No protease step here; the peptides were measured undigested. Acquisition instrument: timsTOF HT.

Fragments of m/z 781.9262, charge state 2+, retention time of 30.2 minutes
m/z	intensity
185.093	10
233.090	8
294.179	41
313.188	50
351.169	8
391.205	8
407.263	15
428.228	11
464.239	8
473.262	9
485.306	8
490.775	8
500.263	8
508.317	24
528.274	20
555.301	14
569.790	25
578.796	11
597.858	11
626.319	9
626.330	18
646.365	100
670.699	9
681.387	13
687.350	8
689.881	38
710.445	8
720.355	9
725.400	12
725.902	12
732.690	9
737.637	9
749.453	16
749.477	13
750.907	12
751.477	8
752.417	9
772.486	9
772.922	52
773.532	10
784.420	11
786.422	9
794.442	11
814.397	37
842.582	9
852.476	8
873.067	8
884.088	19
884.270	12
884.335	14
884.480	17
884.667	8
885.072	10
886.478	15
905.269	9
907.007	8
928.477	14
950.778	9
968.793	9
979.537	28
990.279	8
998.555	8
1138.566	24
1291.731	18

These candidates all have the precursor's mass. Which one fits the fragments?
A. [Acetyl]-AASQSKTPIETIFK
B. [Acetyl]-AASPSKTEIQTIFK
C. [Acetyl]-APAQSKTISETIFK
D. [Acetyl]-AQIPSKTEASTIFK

[Acetyl]-AASPSKTEIQTIFK, choice B. Matched b and y fragment ions: 10 for A, 14 for B, 6 for C and 6 for D.

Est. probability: 99%
What each peak is:
  185.093 b2
  294.179 y2
  313.188 internal PSK
  351.169 b4-18
  407.263 y3
  464.239 b9^2
  508.317 y4
  528.274 b10^2
  569.790 b11-18^2
  578.796 b11^2
  626.330 b12-18^2
  646.365 y11^2
  689.881 y12^2
  725.400 y13^2
  725.902 y13^2 M+1
  749.453 y6
  772.922 parent-18^2
  814.397 b8
  979.537 y8
  1138.566 b11-18
  1291.731 y11